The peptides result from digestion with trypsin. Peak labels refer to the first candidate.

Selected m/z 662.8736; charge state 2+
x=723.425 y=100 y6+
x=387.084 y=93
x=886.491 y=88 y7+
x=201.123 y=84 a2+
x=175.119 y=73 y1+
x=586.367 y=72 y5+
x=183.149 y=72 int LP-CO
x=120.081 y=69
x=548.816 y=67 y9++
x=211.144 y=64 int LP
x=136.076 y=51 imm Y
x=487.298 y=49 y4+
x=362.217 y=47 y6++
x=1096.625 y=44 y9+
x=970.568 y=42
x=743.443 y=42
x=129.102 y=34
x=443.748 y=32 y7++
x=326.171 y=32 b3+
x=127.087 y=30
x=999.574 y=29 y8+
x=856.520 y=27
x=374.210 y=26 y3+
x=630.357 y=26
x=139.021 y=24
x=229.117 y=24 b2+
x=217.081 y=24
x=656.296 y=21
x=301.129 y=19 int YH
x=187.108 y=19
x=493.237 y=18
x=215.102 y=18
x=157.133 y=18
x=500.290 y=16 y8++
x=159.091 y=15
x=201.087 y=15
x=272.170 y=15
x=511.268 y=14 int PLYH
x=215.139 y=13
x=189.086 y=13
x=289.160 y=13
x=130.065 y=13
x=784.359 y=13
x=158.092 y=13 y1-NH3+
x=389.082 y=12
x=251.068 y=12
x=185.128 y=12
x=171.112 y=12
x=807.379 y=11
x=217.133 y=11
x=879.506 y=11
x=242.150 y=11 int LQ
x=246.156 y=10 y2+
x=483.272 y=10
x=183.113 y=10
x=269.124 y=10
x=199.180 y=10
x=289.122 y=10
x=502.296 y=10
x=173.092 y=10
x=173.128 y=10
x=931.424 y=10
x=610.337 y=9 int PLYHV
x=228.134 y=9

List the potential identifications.
1. DLPLYHVLQAR (prob. 0.99)

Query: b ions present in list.
b2 and b3.

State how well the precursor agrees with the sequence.
Taking 662.8722 as the calculated m/z, the error equals +2.1 ppm.

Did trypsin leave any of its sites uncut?
Count: 0.

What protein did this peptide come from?
Tetratricopeptide repeat protein 21B (PTSG_12640, F2UGD8, Salpingoeca rosetta), residues 574 to 584.